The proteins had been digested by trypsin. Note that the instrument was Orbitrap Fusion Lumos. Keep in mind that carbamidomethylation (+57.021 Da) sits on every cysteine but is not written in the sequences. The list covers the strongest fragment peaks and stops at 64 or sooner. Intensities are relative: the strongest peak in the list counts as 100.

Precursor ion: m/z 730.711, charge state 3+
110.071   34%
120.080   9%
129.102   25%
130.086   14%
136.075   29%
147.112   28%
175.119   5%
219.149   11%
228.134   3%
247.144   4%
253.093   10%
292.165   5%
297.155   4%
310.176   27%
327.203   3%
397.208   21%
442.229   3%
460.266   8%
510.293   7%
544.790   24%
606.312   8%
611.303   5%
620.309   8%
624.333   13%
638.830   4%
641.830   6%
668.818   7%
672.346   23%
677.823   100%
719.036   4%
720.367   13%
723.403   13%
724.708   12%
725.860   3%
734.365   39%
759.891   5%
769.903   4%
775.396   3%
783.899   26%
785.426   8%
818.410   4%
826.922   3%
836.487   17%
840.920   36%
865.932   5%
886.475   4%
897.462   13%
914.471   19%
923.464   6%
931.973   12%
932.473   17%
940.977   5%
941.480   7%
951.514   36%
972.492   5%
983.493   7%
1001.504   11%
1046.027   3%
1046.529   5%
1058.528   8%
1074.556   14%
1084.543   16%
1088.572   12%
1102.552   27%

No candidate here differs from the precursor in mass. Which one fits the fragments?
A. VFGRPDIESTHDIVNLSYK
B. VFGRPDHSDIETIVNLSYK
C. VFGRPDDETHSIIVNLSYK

Option A: VFGRPDIESTHDIVNLSYK.

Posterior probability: 0.99
Peak labels: 147.112 y(1)+, 310.176 y(2)+, 397.208 y(3)+, 510.293 y(4)+, 624.333 y(5)+, 723.403 y(6)+, 836.487 y(7)+, 951.514 y(8)+, 1088.572 y(9)+, 544.790 y(9)++, 638.830 y(11)++, 759.891 y(13)++, 865.932 y(15)++, 972.492 y(17)++, 1046.027 y(18)++, 247.144 b(2)+, 460.266 b(4)+, 672.346 b(6)+, 785.426 b(7)+, 914.471 b(8)+, 1001.504 b(9)+, 1102.552 b(10)+, 620.309 b(11)++, 677.823 b(12)++, 734.365 b(13)++, 783.899 b(14)++, 840.920 b(15)++, 897.462 b(16)++, 940.977 b(17)++, 129.102 y(1)-H2O+, 130.086 y(1)-NH3+, 292.165 y(2)-H2O+, 983.493 b(9)-H2O+, 1084.543 b(10)-H2O+, 611.303 b(11)-H2O++, 668.818 b(12)-H2O++, 931.973 b(17)-H2O++, 932.473 b(17)-NH3++, 219.149 a(2)+, 886.475 a(8)+, 1074.556 a(10)+, 724.708 precursor-H2O+++, 228.134 int. NL, 253.093 int. HD, 327.203 int. IVN, 442.229 int. DIVN, 110.071 imm(H), 120.080 imm(F), 136.075 imm(Y), 941.480 b(17)++ iso1, 1046.529 y(18)++ iso1